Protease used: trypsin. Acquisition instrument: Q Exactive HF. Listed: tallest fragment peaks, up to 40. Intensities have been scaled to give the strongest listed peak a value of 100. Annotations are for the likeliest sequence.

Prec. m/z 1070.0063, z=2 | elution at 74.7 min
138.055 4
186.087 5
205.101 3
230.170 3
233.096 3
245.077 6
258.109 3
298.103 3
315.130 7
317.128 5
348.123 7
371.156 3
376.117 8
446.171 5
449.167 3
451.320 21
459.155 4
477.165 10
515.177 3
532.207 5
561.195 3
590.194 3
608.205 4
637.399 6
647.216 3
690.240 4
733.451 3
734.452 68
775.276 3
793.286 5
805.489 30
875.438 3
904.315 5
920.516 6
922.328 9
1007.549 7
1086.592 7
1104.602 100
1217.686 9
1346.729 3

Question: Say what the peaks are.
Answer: 451.320: y1 +K(tmtpro); 637.399: y2 +W; 734.452: y3 +P; 805.489: y4 +A; 920.516: y5 +D; 1007.549: y6 +S; 1104.602: y7 +P; 1217.686: y8 +I; 1346.729: y9 +E; 233.096: b2 +TM; 348.123: b3 +D; 477.165: b4 +E; 608.205: b5 +M; 793.286: b7 +GQ; 922.328: b8 +E; 1086.592: y7-H2O; 459.155: b4-H2O; 590.194: b5-H2O; 647.216: b6-H2O; 775.276: b7-H2O; 904.315: b8-H2O; 205.101: a2; 449.167: a4; 186.087: int GQ; 245.077: int DE; 258.109: int QE; 315.130: int GQE; 317.128: int MGQ; 371.156: int PSDA; 376.117: int MDE; 446.171: int EMGQ

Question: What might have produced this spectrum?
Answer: TMDEMGQEIPSDAPWK(tmtpro) (confidence 99%)

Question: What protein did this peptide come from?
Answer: Amine oxidase [flavin-containing] B (Maob, P19643), residues 121 to 136.